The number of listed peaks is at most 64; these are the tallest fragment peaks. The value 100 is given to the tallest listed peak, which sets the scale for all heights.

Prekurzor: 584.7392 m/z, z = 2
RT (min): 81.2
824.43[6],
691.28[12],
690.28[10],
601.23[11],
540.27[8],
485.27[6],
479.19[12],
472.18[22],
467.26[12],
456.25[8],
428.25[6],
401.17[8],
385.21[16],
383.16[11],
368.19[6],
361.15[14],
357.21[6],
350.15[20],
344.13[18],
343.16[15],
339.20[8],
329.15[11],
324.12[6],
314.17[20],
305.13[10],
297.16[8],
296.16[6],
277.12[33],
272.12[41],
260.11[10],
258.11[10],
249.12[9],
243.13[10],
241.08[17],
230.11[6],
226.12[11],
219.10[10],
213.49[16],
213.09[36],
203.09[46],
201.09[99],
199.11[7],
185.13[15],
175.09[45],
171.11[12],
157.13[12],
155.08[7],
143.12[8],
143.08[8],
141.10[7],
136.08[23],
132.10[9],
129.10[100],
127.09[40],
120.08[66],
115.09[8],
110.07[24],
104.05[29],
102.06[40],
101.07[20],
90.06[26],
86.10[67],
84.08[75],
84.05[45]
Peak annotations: 90.06 y1 | 219.10 y2 | 690.28 y6 | 203.09 b2 | 350.15 b3 | 479.19 b4 | 691.28 b6 | 201.09 y2-H2O | 329.15 y3-H2O | 175.09 a2 | 344.13 int(PDM) | 472.18 int(PDMQ) | 601.23 int(PDMQE) | 84.05 E-H2O immonium | 101.07 Q immonium | 102.06 E immonium | 104.05 M immonium | 120.08 F immonium
Proposed peptide: AMFEPDMQEA (prob. 99%)
Modifications: none | Formula: C49H73N11O18S2 | Explained intensity: 40% | Cleavages seen: 6 of 9 | From protein: APC membrane recruitment protein 1 (AMER1, Q5JTC6) | Precursor neutral mass: 1167.464 Da | Stretches of unproven order: A1-M2, P5-D6, M7-Q8

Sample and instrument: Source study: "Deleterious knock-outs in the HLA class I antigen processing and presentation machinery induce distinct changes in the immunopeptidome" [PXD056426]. Organism: Homo sapiens. Conditions of this sample: strain: HAP1; material: cultured cells; extract: HLA class I immunopeptides (W6/32 immunoprecipitation). There was no protease digestion in this experiment. The instrument in this experiment was Q Exactive HF; ions were fragmented by HCD.